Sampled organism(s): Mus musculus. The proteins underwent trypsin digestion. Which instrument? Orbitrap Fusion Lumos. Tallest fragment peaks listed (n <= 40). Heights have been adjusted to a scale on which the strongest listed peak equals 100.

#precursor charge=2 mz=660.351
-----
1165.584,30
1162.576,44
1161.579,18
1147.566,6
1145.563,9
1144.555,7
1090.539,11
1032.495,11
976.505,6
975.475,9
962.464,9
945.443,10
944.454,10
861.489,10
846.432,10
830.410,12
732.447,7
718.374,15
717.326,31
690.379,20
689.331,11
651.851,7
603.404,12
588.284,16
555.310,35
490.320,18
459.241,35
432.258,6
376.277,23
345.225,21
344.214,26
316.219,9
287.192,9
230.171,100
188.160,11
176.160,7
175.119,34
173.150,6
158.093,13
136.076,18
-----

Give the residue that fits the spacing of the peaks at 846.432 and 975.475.
The difference is 129.043, which corresponds to glutamate (E), residue mass 129.043.

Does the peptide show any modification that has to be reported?
Yes, it carries a TMT 6/10/11-plex tag on the N-terminus.

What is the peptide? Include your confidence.
[TMT6plex]-GGPNYQEGLR (99%)

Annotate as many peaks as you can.
136.076 [imm. Y]; 158.093 [y1-NH3]; 175.119 [y1]; 230.171 [intact tag]; 287.192 [b1]; 316.219 [a2]; 344.214 [b2]; 345.225 [y3]; 555.310 [b4]; 690.379 [a5]; 718.374 [b5]; 846.432 [b6]; 975.475 [b7]; 1032.495 [b8]
Probable second peptide in the scan: [TMT6plex]-NDEELNK[TMT6plex] [z=2] - 376.277 [y1]; 459.241 [b2]; 490.320 [y2]; 588.284 [b3]; 603.404 [y3]; 717.326 [b4]; 732.447 [y4]; 830.410 [b5]; 861.489 [y5]; 944.454 [b6]